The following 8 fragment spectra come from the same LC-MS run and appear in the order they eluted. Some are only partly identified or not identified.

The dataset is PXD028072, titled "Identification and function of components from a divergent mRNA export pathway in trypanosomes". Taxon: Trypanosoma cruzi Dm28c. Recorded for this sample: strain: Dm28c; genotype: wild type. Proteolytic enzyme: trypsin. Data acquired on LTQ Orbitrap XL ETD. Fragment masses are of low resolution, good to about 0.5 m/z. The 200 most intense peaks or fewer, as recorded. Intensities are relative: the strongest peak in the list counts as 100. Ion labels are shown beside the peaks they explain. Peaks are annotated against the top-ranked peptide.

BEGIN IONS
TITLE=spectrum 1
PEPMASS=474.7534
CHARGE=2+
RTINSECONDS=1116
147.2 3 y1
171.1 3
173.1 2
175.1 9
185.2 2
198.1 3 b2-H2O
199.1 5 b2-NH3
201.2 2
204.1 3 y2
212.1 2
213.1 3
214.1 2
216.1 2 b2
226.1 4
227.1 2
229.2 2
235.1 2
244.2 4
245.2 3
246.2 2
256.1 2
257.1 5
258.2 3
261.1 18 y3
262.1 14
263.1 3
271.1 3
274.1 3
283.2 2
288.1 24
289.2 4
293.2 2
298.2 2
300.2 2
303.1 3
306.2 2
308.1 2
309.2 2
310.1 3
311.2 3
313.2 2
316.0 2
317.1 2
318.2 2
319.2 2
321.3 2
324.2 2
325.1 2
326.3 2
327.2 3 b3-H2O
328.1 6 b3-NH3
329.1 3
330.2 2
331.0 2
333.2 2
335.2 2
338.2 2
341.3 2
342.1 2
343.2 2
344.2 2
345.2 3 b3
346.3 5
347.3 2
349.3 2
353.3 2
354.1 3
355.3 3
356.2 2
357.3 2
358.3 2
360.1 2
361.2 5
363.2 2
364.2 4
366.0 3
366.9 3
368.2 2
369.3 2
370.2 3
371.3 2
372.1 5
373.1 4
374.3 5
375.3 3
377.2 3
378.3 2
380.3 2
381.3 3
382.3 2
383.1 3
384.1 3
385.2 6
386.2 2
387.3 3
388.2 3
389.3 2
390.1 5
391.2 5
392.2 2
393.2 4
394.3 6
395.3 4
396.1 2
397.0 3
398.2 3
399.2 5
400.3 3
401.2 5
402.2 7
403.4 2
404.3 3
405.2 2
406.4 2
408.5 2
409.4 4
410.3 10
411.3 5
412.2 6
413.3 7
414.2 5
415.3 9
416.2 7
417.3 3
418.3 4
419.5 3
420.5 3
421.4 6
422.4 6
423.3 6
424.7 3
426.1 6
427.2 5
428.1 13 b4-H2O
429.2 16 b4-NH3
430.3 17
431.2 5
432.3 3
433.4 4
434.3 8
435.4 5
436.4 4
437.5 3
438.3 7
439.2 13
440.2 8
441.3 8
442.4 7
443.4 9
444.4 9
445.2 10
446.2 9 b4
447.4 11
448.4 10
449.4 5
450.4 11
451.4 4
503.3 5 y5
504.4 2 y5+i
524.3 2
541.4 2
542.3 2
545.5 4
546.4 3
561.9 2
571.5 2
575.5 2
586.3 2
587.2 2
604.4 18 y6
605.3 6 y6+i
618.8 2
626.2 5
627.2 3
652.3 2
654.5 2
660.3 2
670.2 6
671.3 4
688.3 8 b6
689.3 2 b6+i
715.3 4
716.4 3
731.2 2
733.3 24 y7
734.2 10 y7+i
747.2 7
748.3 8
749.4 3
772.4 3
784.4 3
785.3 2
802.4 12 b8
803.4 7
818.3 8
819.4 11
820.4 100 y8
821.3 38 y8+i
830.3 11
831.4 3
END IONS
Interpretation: KSETLEGGK (very high, 99%)
Observed mass: 947.492 Da; Stretches of unproven order: L5-E6

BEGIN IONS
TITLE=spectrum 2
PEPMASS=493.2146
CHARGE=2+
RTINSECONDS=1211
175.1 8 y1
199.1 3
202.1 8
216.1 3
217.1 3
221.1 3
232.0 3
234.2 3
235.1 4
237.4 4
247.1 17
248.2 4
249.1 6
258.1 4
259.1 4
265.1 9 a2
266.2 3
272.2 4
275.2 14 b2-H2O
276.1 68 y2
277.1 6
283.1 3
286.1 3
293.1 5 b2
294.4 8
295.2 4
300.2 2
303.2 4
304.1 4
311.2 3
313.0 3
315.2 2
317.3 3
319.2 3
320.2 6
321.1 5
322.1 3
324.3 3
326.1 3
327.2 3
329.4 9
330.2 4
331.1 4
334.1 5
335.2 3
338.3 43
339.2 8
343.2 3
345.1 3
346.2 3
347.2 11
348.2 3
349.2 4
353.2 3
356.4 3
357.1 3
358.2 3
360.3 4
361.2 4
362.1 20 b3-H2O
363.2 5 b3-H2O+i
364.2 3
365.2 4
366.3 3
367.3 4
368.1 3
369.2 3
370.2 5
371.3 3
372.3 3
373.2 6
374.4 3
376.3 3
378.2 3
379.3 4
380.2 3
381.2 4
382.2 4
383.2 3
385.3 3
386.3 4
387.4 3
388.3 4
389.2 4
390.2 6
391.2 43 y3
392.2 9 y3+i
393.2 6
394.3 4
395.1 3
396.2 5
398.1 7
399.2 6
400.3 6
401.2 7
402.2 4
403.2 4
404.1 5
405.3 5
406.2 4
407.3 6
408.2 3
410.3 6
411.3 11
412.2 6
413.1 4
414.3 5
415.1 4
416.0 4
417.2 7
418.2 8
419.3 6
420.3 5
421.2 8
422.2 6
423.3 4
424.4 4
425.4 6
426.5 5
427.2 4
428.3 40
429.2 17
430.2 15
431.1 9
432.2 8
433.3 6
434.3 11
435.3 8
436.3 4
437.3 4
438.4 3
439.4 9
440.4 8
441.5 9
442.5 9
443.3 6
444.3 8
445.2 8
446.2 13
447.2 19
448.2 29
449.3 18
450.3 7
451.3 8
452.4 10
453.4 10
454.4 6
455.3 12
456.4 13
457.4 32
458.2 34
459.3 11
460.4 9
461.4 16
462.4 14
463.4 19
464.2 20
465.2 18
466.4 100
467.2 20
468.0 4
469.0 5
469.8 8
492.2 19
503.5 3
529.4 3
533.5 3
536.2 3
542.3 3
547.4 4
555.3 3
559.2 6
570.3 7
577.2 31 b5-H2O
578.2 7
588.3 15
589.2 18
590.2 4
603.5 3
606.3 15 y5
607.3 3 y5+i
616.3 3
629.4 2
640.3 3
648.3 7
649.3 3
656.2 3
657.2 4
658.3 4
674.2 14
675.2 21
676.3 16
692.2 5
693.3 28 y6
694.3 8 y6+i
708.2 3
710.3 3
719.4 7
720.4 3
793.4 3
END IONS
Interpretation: EYSNTDTR (very high, 98%)
Observed mass: 984.415 Da; Stretches of unproven order: E1-Y2, N4-T5

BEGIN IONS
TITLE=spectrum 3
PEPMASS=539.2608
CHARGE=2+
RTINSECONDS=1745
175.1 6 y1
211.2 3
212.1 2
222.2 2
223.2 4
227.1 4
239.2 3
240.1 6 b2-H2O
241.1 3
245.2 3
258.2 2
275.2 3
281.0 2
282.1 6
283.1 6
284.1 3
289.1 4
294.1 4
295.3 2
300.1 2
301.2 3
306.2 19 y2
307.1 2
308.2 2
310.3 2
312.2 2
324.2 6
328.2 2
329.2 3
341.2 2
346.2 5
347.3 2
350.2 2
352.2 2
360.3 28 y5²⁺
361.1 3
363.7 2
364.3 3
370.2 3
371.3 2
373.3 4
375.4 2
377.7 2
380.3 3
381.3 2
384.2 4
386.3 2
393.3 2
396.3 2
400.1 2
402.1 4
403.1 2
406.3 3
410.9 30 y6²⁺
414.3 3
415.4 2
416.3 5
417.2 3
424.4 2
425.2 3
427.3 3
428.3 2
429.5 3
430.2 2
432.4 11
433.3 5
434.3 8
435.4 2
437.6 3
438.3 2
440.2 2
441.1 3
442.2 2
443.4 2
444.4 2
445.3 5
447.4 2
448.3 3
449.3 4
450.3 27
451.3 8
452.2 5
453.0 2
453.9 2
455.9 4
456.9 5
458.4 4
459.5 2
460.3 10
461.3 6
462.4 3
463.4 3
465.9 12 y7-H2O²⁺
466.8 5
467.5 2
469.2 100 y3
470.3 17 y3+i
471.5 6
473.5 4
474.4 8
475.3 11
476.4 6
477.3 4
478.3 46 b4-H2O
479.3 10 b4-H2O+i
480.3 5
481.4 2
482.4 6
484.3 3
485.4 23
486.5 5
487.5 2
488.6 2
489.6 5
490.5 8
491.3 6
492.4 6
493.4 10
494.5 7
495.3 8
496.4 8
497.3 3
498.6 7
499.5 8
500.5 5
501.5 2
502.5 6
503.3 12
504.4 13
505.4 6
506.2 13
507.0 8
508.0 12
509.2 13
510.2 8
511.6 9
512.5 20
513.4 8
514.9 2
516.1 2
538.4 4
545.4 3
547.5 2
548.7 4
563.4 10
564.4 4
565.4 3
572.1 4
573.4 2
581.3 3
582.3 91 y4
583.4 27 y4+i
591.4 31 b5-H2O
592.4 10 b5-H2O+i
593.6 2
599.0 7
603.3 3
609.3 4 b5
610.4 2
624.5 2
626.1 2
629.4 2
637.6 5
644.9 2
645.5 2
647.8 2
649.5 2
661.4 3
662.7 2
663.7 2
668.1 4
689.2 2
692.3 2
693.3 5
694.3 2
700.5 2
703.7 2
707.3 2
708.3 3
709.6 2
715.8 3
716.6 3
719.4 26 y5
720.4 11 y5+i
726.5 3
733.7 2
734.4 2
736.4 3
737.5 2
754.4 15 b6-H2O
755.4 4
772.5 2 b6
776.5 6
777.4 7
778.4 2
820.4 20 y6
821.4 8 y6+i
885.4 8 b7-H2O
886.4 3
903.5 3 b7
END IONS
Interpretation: EQTHLYMR (very high, 98%)
Observed mass: 1076.507 Da; Stretches of unproven order: E1-Q2

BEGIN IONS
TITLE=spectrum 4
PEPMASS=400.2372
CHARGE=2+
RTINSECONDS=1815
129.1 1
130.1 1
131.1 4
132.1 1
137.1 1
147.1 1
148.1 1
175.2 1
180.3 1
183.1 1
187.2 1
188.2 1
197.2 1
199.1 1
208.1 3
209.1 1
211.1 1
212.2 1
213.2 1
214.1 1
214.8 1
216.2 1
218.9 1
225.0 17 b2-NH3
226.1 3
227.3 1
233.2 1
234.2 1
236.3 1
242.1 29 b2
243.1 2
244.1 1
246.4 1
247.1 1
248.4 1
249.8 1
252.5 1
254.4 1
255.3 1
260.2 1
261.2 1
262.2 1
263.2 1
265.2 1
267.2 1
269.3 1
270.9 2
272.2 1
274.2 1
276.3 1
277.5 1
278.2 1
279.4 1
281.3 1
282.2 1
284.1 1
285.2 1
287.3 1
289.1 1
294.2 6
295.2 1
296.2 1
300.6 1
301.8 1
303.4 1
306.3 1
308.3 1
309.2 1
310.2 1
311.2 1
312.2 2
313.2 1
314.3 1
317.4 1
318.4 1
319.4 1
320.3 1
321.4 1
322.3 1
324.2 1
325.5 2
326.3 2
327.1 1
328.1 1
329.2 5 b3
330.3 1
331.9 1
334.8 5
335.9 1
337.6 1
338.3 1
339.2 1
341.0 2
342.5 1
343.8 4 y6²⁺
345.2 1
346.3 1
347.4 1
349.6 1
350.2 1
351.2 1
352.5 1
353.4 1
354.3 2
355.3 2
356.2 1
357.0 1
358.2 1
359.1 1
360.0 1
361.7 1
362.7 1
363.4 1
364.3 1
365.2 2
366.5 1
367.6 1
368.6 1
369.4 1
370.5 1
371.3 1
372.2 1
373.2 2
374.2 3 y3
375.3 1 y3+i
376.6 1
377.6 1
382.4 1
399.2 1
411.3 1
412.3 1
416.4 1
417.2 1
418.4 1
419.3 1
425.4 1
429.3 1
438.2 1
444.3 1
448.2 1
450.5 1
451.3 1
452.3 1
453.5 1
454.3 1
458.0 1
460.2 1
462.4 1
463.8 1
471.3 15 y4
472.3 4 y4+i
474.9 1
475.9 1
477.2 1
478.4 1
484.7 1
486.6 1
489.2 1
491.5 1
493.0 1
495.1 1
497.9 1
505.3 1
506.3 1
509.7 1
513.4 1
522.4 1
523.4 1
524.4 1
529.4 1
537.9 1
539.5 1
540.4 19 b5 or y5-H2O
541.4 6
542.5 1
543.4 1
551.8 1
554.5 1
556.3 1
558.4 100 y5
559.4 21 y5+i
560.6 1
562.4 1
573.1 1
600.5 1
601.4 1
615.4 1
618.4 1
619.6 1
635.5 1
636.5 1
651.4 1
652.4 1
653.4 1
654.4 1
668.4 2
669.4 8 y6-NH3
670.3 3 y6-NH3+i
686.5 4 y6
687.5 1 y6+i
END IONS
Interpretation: LQSPNLK (high, 95%)
Observed mass: 798.460 Da; Stretches of unproven order: N5-K7

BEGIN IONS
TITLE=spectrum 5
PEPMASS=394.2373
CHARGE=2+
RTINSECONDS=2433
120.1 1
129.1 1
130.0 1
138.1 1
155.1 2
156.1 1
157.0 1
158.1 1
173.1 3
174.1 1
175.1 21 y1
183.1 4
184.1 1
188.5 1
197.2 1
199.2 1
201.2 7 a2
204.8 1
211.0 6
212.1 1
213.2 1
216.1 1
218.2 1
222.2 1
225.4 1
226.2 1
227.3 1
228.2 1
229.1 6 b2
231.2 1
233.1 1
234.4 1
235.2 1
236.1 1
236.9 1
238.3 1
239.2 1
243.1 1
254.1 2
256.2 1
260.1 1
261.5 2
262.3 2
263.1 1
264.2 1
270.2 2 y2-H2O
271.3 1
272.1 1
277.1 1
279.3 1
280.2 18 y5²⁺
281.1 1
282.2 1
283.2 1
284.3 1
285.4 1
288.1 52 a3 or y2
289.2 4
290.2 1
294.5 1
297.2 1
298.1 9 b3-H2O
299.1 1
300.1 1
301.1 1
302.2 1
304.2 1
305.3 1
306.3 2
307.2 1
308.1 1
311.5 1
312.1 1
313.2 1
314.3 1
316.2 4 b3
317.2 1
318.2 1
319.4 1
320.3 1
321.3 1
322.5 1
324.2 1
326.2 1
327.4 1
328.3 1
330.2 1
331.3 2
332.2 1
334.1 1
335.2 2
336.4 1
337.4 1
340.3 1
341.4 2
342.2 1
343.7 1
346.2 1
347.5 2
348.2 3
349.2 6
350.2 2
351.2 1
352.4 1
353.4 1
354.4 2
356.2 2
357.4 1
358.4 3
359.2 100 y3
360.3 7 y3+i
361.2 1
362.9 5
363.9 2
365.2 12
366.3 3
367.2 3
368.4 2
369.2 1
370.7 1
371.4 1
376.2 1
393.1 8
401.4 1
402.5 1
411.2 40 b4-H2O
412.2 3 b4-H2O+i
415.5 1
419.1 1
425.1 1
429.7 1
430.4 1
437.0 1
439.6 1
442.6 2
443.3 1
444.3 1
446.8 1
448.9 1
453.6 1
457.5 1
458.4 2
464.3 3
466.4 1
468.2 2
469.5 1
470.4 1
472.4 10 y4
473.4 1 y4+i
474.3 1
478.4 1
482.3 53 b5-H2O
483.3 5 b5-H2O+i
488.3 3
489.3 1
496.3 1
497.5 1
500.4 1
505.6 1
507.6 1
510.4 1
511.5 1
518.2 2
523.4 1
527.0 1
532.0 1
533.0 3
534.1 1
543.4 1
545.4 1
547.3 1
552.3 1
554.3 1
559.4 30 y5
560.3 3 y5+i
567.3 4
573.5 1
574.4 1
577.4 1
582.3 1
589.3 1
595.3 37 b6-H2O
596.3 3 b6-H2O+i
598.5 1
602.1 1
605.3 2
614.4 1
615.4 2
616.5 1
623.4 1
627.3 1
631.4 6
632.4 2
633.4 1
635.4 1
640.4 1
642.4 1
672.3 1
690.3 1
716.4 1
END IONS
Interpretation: EVSLAIR (moderate, 80%)
Observed mass: 786.460 Da

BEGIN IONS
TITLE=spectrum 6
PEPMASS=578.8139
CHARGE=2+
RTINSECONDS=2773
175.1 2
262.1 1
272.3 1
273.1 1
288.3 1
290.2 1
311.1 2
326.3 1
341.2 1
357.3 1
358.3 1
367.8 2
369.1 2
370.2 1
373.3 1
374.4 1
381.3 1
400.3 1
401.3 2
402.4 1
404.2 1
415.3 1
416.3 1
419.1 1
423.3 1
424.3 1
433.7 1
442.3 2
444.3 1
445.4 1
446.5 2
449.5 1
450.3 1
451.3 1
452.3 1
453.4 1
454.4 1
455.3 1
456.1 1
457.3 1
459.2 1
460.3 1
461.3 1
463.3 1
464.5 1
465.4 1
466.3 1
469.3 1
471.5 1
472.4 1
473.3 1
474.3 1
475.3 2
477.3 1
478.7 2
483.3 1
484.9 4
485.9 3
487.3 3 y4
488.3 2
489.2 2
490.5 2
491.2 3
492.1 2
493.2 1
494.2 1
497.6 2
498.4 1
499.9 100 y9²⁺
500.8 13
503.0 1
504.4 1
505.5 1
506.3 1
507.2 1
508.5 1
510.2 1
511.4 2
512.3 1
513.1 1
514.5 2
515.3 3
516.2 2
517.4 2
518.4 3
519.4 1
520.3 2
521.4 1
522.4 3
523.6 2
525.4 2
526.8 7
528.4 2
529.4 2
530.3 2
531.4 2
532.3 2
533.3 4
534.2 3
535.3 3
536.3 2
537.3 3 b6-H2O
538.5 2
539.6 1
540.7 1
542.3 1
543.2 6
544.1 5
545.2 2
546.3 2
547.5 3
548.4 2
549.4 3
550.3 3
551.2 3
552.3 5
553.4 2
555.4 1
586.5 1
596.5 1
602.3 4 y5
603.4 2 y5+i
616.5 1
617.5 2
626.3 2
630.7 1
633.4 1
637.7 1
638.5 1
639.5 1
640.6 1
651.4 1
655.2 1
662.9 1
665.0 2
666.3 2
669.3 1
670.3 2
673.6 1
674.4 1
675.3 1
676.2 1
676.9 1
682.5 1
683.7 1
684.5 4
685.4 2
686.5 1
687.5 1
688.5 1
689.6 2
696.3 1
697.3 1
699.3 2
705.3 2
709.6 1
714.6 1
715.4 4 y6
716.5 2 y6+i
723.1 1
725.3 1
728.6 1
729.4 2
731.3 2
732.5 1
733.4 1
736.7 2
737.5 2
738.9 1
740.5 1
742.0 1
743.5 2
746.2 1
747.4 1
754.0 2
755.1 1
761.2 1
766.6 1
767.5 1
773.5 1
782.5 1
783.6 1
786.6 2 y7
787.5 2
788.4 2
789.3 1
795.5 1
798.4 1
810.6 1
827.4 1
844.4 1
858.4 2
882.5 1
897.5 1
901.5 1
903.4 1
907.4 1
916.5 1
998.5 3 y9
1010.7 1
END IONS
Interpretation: ASPDALDLVQK (very high, 98%)
Observed mass: 1155.613 Da; Stretches of unproven order: A1-S2, P3-D4, L8-K11

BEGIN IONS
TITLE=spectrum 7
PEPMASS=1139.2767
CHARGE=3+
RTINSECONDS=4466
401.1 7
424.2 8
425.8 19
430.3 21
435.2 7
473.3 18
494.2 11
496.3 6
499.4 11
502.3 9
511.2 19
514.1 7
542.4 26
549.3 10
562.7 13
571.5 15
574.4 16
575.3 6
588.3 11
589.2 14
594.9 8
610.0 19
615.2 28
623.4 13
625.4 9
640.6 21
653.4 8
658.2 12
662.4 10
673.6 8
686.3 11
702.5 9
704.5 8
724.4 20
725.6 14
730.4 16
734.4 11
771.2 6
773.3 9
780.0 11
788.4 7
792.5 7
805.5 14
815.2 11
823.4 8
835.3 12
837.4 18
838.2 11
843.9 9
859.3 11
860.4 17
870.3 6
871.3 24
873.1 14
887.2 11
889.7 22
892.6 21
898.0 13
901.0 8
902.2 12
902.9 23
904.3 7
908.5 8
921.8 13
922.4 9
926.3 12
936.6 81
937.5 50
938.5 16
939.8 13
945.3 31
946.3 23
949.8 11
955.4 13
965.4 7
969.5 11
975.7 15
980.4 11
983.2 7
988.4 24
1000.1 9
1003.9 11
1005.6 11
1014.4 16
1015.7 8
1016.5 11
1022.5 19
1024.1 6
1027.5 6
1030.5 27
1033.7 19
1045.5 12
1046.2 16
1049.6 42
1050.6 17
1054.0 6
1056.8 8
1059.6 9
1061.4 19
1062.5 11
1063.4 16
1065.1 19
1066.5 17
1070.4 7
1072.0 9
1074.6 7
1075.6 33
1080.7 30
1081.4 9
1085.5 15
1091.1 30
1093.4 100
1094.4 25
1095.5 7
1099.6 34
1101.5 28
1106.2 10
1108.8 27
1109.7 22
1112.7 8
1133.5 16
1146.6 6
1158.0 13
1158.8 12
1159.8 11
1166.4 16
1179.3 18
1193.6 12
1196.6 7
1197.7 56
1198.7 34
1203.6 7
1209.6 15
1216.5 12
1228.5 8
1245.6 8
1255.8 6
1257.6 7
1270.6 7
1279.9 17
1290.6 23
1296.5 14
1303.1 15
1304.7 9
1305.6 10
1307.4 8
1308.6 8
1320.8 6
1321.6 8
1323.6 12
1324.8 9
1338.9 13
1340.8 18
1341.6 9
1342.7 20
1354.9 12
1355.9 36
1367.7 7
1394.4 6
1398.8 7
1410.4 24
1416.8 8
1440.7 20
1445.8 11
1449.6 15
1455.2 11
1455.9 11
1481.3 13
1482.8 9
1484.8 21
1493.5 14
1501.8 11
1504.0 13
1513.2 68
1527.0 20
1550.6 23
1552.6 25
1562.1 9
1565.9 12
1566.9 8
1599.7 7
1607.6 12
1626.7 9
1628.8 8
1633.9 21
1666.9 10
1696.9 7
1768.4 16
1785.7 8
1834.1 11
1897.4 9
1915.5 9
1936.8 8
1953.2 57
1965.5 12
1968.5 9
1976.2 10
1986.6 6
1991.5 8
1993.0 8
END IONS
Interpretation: no reliable match
Observed mass: 3414.808 Da

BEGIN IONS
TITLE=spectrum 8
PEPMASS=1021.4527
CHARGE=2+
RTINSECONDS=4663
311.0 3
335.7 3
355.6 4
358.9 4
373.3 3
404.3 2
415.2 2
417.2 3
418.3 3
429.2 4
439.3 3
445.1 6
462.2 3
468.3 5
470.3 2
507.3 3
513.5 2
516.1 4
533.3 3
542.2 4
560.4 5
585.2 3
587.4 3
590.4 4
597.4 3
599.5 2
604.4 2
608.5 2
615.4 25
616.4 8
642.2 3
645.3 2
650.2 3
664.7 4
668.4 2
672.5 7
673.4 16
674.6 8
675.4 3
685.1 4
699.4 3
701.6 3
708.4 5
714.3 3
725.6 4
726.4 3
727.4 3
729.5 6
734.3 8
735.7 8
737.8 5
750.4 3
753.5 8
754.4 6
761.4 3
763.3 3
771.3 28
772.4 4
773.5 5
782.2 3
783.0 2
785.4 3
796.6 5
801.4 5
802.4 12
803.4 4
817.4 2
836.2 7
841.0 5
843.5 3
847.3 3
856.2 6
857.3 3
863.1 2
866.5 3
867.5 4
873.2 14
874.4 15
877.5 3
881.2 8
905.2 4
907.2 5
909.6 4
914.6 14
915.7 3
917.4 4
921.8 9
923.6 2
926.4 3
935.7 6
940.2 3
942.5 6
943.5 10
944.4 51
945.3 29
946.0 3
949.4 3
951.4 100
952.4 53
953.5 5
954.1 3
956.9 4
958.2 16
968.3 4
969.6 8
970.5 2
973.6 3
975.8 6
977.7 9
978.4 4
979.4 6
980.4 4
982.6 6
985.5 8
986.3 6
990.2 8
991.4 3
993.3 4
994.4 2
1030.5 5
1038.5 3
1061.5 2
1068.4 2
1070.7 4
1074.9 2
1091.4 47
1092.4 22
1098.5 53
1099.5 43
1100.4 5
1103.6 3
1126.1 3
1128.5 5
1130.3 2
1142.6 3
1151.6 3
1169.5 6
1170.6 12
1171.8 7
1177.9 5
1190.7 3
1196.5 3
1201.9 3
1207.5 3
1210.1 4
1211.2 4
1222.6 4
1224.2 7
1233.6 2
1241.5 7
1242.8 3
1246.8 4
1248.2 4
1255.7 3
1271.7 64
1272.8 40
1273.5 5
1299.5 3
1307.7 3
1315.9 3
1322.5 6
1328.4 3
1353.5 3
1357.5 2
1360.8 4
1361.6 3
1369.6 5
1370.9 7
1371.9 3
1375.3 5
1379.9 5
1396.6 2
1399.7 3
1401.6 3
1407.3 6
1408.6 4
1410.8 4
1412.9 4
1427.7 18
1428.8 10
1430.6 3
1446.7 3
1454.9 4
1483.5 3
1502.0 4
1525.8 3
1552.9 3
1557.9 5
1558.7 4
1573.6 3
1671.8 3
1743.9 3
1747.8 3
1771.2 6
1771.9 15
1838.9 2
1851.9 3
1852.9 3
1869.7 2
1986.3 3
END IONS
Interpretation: no peptide assigned
Observed mass: 2040.891 Da